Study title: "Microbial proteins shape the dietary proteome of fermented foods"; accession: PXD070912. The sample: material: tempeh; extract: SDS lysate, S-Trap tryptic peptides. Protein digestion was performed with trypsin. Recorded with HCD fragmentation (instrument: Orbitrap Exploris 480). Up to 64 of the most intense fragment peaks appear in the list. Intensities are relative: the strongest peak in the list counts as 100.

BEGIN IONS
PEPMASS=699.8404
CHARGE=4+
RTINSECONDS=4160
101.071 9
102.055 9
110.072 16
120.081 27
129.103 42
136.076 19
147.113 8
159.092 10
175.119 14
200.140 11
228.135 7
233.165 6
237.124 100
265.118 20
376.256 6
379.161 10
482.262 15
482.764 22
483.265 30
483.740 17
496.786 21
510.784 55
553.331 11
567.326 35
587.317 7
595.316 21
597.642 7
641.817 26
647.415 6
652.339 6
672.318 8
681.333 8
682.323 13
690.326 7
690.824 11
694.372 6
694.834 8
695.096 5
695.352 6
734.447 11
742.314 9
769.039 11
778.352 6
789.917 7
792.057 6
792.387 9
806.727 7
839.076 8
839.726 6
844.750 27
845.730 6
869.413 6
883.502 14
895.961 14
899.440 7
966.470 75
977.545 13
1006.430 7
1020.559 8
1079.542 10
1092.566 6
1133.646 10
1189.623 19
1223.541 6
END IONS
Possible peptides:
1. TYNIFDHDPDFKNPN(+0.98)GWSTAVTKK (secure, 99%)
Modified residues: deamidation on N15; Monoisotopic mass: 2795.3191 Da; Bonds covered: 13 of 23; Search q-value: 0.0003; Observed mass: 2795.332 Da
Annotated peaks: 110.07: immonium H | 120.08: immonium F | 129.10: y1-H2O | 136.08: immonium Y | 147.11: y1 | 159.09: immonium W | 237.12: a2 | 265.12: b2 | 376.26: y3 | 379.16: b3 | 595.32: y11^2 | 597.64: y16^3 | 647.42: y6 | 652.34: y12^2 | 734.45: y7 | 769.04: y20^3 | 789.92: y14^2 | 806.73: y21^3 | 844.75: y22^3 | 895.96: y16^2 | 977.55: y9 | 1006.43: b8 | 1092.57: y10 | 1189.62: y11